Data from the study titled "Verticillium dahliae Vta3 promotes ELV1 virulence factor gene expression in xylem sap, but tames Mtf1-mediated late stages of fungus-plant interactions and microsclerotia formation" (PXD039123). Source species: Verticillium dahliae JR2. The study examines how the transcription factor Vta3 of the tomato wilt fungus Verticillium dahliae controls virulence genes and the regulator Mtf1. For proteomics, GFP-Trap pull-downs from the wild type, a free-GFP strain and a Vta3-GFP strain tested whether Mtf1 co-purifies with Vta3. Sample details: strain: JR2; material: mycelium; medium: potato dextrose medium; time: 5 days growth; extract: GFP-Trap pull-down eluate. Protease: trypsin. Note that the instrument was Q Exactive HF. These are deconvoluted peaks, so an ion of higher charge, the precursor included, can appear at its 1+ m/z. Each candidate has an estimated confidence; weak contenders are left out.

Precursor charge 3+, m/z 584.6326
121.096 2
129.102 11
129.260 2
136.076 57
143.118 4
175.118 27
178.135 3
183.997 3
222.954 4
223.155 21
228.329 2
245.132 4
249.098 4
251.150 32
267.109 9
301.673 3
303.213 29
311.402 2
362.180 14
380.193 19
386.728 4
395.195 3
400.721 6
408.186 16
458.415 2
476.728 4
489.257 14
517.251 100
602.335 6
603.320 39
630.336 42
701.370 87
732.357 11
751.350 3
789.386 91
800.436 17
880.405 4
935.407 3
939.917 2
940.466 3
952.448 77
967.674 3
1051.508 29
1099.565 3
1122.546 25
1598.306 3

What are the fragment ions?
175.118	y1+
303.213	y2+
603.320	y5+
732.357	y6+
789.386	y7+
395.195	y7++
952.448	y8+
476.728	y8++
1051.508	y9+
1122.546	y10+
251.150	b2+
380.193	b3+
517.251	b4+
630.336	b5+
701.370	b6+
800.436	b7+
400.721	b7++
362.180	b3-H2O+
223.155	a2+
489.257	a4+
602.335	a5+
249.098	int EH-H2O
267.109	int EH
136.076	Y immonium

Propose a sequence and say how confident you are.
HLEHIAVYGEGNEKR
Confidence in the match: 99%